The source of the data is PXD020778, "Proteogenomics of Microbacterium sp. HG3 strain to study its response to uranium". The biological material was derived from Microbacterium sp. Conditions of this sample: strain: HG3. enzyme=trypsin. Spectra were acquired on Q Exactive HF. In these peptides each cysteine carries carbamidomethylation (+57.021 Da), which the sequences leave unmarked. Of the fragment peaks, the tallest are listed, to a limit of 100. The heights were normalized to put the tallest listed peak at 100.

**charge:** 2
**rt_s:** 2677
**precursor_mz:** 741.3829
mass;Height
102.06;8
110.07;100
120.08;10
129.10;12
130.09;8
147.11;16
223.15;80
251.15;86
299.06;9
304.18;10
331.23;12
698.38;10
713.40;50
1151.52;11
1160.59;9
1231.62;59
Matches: {"HLADGDVSGAVEALK": 0.90}
Modified residues: none; Calculated mass: 1480.7522 Da; Matched intensity: 84%; Cleavages seen: 4 of 14; Measured neutral mass: 1480.751 Da; Residues the ladder does not order: H1-L2, D4-E12, A13-L14
Interpreted peaks:
  102.06 imm. E
  110.07 imm. H
  129.10 y1-H2O
  130.09 y1-NH3
  147.11 y1
  223.15 a2
  251.15 b2
  304.18 b3-H2O
  331.23 y3
  1151.52 b12
  1160.59 y12
  1231.62 y13